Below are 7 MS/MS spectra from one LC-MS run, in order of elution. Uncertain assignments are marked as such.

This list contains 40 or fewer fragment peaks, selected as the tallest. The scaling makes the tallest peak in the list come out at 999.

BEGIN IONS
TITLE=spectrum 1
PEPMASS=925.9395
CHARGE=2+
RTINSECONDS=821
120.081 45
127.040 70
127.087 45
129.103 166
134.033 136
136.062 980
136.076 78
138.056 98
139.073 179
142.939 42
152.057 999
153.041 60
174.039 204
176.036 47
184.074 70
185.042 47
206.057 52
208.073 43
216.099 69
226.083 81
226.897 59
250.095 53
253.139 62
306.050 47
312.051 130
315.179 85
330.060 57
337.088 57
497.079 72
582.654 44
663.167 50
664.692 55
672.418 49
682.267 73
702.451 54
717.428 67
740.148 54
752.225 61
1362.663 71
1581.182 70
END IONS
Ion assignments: none
Likeliest peptide: unidentified

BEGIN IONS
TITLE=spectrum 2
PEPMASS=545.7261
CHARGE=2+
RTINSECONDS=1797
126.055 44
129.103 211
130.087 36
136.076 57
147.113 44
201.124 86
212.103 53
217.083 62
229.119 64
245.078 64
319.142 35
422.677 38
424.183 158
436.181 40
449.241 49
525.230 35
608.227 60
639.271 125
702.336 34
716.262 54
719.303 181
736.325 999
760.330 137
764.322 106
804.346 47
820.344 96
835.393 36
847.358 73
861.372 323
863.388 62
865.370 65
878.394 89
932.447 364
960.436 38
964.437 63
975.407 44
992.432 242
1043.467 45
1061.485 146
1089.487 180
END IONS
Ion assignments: y2 +HY 319.142; y8 975.407; b2 +DE 245.078; y6-NH3 716.262; b6-H2O 639.271; a2 217.083; Imm-Y 136.076
Likeliest peptide: DEIQNGDHY
Assignment confidence: outside chance, 35%

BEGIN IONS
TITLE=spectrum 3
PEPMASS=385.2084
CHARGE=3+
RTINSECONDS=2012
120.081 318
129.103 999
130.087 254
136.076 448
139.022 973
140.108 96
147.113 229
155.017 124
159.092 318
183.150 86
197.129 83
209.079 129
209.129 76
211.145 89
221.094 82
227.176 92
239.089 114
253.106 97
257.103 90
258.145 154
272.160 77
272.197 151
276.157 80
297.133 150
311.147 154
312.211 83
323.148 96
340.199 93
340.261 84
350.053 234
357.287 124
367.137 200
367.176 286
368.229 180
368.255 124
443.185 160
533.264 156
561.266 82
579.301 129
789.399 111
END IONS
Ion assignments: y1 +K 147.113; y2 +E 276.157; b5 579.301; y1-H2O 129.103; y1-NH3 130.087; y2-H2O 258.145; Imm-W 159.092
Likeliest peptide: KQGQHWLEK
Assignment confidence: favoured, 75%

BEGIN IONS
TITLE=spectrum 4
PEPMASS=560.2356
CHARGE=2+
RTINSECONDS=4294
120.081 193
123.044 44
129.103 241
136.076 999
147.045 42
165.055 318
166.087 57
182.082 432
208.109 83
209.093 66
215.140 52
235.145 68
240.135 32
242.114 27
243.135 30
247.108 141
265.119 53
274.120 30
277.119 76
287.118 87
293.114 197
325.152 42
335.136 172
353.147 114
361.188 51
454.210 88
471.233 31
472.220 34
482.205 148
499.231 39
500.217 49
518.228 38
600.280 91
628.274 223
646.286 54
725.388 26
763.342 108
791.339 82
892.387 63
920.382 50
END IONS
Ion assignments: y1 +Y 182.082; b6 646.286; y2-H2O 293.114; b2-H2O 208.109; b2-NH3 209.093; b4-NH3 353.147; b5-H2O 499.231; b5-NH3 500.217; b6-H2O 628.274; b7-H2O 791.339; b8-H2O 920.382; internal PGS 242.114; internal FE 277.119; internal PGSFE 518.228; Imm-F 120.081; Imm-Y 136.076
Likeliest peptide: QPGSFEYEY
Assignment confidence: probable, 90%
Theoretical neutral mass: 1118.4557 Da | Source protein: Non-POU domain-containing octamer-binding protein (NONO, Q15233)

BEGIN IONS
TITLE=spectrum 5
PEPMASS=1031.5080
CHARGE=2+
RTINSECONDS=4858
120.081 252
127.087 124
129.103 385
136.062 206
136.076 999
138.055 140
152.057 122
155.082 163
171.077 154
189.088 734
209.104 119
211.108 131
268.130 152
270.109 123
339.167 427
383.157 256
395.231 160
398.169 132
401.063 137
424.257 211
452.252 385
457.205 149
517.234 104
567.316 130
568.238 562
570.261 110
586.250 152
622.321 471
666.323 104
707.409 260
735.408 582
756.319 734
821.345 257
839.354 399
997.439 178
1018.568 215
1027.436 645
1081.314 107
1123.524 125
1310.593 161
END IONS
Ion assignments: none
Likeliest peptide: no reliable match

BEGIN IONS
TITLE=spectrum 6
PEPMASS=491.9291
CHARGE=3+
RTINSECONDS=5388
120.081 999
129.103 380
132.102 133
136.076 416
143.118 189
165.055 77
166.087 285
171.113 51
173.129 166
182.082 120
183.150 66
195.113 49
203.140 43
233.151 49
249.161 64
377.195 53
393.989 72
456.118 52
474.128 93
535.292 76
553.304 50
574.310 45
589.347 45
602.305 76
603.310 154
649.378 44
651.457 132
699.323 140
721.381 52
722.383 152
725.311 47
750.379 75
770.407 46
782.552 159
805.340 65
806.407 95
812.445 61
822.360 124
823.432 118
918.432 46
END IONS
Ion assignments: y1 +F 166.087; b7 806.407; y6-NH3 722.383; b5-NH3 603.310; Imm-F 120.081; Imm-Y 136.076
Likeliest peptide: KYINTDAKFQVF
Assignment confidence: uncertain, 60%

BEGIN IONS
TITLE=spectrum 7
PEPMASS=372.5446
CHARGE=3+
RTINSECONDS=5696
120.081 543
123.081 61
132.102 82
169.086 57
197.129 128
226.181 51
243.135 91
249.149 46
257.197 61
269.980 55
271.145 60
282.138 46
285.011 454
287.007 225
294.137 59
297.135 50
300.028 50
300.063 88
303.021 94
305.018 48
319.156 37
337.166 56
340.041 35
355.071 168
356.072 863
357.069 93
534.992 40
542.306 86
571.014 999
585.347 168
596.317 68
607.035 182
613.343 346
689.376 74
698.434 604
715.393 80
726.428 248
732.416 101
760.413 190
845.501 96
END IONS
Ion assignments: y1 +I 132.102; y6 760.413; b2 +IE 243.135; b6 726.428; y5-H2O 613.343
Likeliest peptide: IELELKEEI
Assignment confidence: outside chance, 35%
Other possibilities: LEIEKEIEL (outside chance, 10%)
Another sequence also explains some of the peaks.

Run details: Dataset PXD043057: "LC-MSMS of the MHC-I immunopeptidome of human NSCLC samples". Sample species: Homo sapiens. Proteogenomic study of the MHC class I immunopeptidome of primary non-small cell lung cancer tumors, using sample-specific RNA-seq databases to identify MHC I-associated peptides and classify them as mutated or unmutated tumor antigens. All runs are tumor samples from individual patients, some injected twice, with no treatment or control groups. The sample: material: lung tumor tissue; clinical group: non-small cell lung carcinoma; extract: MHC class I immunoprecipitation (W6/32), eluted peptides. The peptides were measured without protease digestion. Measured on orbitrap.